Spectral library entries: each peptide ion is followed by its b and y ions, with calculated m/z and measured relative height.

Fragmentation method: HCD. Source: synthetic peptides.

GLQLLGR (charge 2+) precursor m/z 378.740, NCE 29
171.113 303 b2
175.119 147 y1
229.658 7 y4++
232.140 440 y2
293.687 8 y5++
299.171 187 b3
345.224 587 y3
412.255 34 b4
458.309 959 y4
586.367 999 y5

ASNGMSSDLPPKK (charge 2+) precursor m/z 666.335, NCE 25
147.113 112 y1
469.313 999 y4
530.279 123 y10++
582.397 200 y5
587.300 473 y11++
630.816 202 y12++
750.272 159 b8
784.456 170 y7
863.356 134 b9
871.488 618 y8
1002.529 116 y9
1059.550 171 y10

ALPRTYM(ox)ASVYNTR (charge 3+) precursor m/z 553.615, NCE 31
175.119 23 y1
185.128 123 b2
276.167 12 y2
277.140 12 y4++
326.674 6 y5++
351.700 4 b6++
390.210 52 y3
425.218 12 b7++
460.737 6 b8++
479.227 4 y8++
504.253 9 b9++
553.273 399 y4
553.787 99 b10++
611.282 4 y10++
635.318 5 b11++
652.341 140 y5
689.333 13 y11++
702.393 17 b6
737.859 999 y12++
739.373 102 y6
794.401 8 y13++
810.410 67 y7
849.429 20 b7
920.466 16 b8
1007.498 18 b9
1106.566 7 b10

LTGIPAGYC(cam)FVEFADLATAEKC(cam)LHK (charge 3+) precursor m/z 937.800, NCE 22
215.139 82 b2
272.160 172 b3
385.245 388 b4
482.297 21 b5
553.334 21 b6
557.286 9 y4
752.385 7 y13++
773.419 11 b8
866.440 16 y15++
885.461 8 y7
939.975 9 y16++
1019.990 24 y17++
1057.546 11 y9
1101.522 14 y18++
1130.032 42 y19++
1165.551 23 y20++
1214.077 999 y21++
1299.130 28 y23++

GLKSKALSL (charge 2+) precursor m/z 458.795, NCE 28
132.102 282 y1
171.113 225 b2
219.134 827 y2
293.190 9 b6++
299.208 44 b3
332.218 36 y3
349.732 133 b7++
373.742 999 y7++
386.240 83 b4
393.248 227 b8++
403.255 34 y4
430.284 129 y8++
514.335 66 b5
531.350 93 y5
585.372 100 b6
618.382 644 y6
698.456 286 b7
746.477 496 y7
785.488 102 b8

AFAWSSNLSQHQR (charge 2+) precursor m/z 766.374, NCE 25
175.119 119 y1
219.113 289 b2
290.150 376 b3
303.178 184 y2
440.236 223 y3
476.229 130 b4
528.763 121 y9++
563.261 107 b5
568.295 129 y4
621.802 697 y10++
655.327 460 y5
657.321 808 y11++
730.855 132 y12++
768.411 180 y6
877.420 114 b8
882.454 255 y7
969.486 487 y8
1056.518 999 y9
1229.570 54 b11
1242.597 313 y10
1313.635 151 y11
1357.628 49 b12

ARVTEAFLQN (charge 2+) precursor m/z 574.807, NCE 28
133.061 424 y1
228.146 16 b2
261.119 385 y2
314.674 30 b6++
327.214 14 b3
374.203 164 y3
388.208 196 b7++
428.262 31 b4
444.751 155 b8++
508.780 19 b9++
521.272 26 y4
539.288 3 y9++
557.304 91 b5
592.309 8 y5
628.341 274 b6
721.352 3 y6
775.410 999 b7
822.399 3 y7
888.494 698 b8
1016.552 342 b9

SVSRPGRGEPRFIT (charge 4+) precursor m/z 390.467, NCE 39
120.066 612 y1
187.108 266 b2
393.883 531 b11+++
399.222 48 b8++
429.242 44 y11+++
430.241 38 b4
458.253 999 y12+++
463.744 175 b9++
491.276 214 y13+++
516.783 103 y9++
527.294 73 b5
536.319 36 y4
565.309 897 y10++
584.315 46 b6
590.321 41 b11++
633.372 639 y5
819.436 155 y7

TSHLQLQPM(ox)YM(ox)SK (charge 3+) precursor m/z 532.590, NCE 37
147.113 152 y1
189.087 41 b2
234.145 201 y2
284.148 148 b5++
326.146 523 b3
340.690 110 b6++
381.180 141 y3
394.669 319 y6++
439.230 402 b4
515.241 35 y8++
544.244 301 y4
567.289 999 b5
680.373 334 b6
691.279 130 y5
725.329 286 b12++
788.332 489 y6
808.431 48 b7

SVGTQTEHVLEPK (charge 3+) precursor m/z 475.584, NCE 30
147.113 110 y1
187.108 305 b2
244.129 27 b3
244.166 543 y2
361.713 17 y6++
373.208 53 y3
476.759 32 y8++
486.292 65 y4
540.788 85 y9++
591.312 82 y10++
619.822 999 y11++
669.357 16 y12++
722.420 65 y6
851.462 47 y7
952.510 85 y8
1080.568 16 y9

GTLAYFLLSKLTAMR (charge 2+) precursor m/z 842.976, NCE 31
159.076 35 b2
175.119 267 y1
272.160 264 b3
306.159 40 y2
343.198 546 b4
377.197 96 y3
460.273 50 y8++
478.244 252 y4
506.261 152 b5
516.815 115 y9++
590.350 245 y10++
591.328 302 y5
653.329 134 b6
671.881 424 y11++
707.400 447 y12++
719.423 295 y6
763.942 201 y13++
766.413 94 b7
806.455 951 y7
814.466 32 y14++
879.497 33 b8
919.539 999 y8
966.529 30 b9
1032.623 803 y9
1179.692 959 y10
1207.708 31 b11
1342.755 510 y11
1413.792 183 y12

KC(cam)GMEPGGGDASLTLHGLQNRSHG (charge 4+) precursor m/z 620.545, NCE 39
213.098 130 y2
289.133 68 b2
300.130 101 y3
434.723 92 y8++
456.231 71 y4
477.195 205 b4
503.252 608 y9++
559.794 136 y10++
570.274 108 y5
606.237 636 b5
610.318 168 y11++
637.301 73 b19+++
666.860 130 y12++
698.333 235 y6
710.376 162 y13++
745.895 173 y14++
760.312 84 b7
803.408 86 y15++
811.417 191 y7
868.438 999 y8
888.940 99 y18++
937.467 92 y19++
955.448 470 b19++
1005.497 505 y9
1118.581 139 y10
1219.629 117 y11

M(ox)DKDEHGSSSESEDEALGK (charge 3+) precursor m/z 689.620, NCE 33
147.113 502 y1
204.134 999 y2
263.070 110 b2
317.218 390 y3
386.650 259 b6++
388.255 215 y4
415.161 337 b7++
458.677 259 b8++
502.193 129 b9++
506.192 217 b4
517.298 226 y5
545.709 92 b10++
610.230 158 b11++
632.325 334 y6
635.234 106 b5
648.284 136 y13++
653.746 106 b12++
718.268 129 b13++
761.368 190 y7
775.781 367 b14++
781.334 122 y15++
838.848 84 y16++
840.302 372 b15++
848.400 644 y8
875.821 249 b16++
902.895 178 y17++
932.363 105 b17++
960.409 128 y18++
977.442 220 y9
1064.474 284 y10
1151.506 219 y11
1238.538 138 y12
1295.560 184 y13

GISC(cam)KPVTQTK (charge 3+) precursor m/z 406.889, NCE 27
147.113 30 y1
171.113 130 b2
239.137 2 y4++
248.160 56 y2
258.145 7 b3
337.198 25 y6++
376.219 21 y3
401.245 80 y7++
477.267 107 y4
481.260 83 y8++
524.776 999 y9++
576.335 33 y5
581.318 3 y10++
643.323 2 b6
673.388 719 y6
801.483 132 y7